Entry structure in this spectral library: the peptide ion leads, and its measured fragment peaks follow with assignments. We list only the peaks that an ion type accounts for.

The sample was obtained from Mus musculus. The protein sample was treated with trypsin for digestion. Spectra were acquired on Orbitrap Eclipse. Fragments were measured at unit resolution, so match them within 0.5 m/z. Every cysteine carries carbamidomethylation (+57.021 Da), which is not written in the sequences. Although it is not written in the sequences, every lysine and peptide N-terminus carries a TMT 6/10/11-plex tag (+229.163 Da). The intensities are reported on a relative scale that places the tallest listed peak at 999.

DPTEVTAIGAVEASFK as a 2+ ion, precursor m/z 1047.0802
345.23 999 b1
376.28 331 y1
377.22 64 y1 isotope
442.26 78 b2
515.33 73 a3
523.33 194 y2
543.39 129 b3
610.39 230 y3
644.36 146 a4
672.35 457 b4
673.41 254 b4 isotope
681.43 187 y4
743.43 77 a5
771.44 216 b5
772.43 122 b5 isotope
810.46 140 y5
811.46 88 y5 isotope
854.36 79 b6-H2O
872.40 200 b6
909.53 75 y6
925.51 67 b7-H2O
926.49 88 b7-NH3
943.46 189 b7
1037.65 170 y8
1056.55 88 b8
1113.53 59 b9
1150.64 63 y9
1184.70 73 b10
Assignment confidence: near certain, 99%

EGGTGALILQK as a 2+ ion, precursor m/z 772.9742
331.23 331 a1
359.18 364 b1
376.31 569 y1
377.25 50 y1 isotope
388.24 42 a2
416.23 95 b2
445.29 52 a3
473.28 170 b3
487.35 100 y2-NH3
504.29 458 y2
505.42 57 y2 isotope
546.33 126 a4
574.30 165 b4
617.44 647 y3
631.30 313 b5
674.47 286 a6
702.47 832 b6
730.58 339 y4
787.45 181 a7
815.47 999 b7
843.63 172 y5
900.55 122 a8
914.61 81 y6
928.49 690 b8
929.38 49 b8 isotope
971.62 180 y7
1013.57 57 a9
1041.71 395 b9
1072.68 76 y8
1129.65 62 y9
1141.73 37 a10
1169.61 162 b10
1170.58 50 b10 isotope
1186.74 260 y10
1187.63 115 y10 isotope
Assignment confidence: near certain, 99%

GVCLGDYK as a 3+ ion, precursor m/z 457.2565
270.31 41 y2++
287.22 166 b1
358.29 276 a2 or y1-H2O
376.29 842 y1
377.18 58 y1 isotope
386.22 707 b2
387.21 122 b2 isotope
518.32 244 a3
539.25 606 y2
540.34 165 y2 isotope
546.31 999 b3
547.41 146 b3 isotope
636.40 40 y3-H2O
637.39 13 y3-H2O isotope
654.38 204 y3
655.41 45 y3 isotope
693.36 68 y4-H2O
694.38 16 y4-H2O isotope
711.41 264 y4
712.52 70 y4 isotope
716.39 66 b5
717.44 14 b5 isotope
824.45 20 y5
Assignment confidence: near certain, 99%

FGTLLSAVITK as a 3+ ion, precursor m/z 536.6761
376.33 494 y1
424.94 105 b6++
477.34 999 y2
478.33 185 y2 isotope
590.47 737 y3
591.60 140 y3 isotope
648.40 739 b4
649.52 173 b4 isotope
672.46 157 y4-NH3
689.55 169 y4
760.45 44 y5
761.43 242 b5
830.52 387 b6-H2O or y6-NH3
847.50 63 y6
848.45 288 b6
849.55 129 b6 isotope
901.52 134 b7-H2O
902.58 82 b7-H2O isotope
919.55 379 b7
920.61 183 b7 isotope
1018.69 163 b8
1019.63 65 b8 isotope
Assignment confidence: near certain, 99%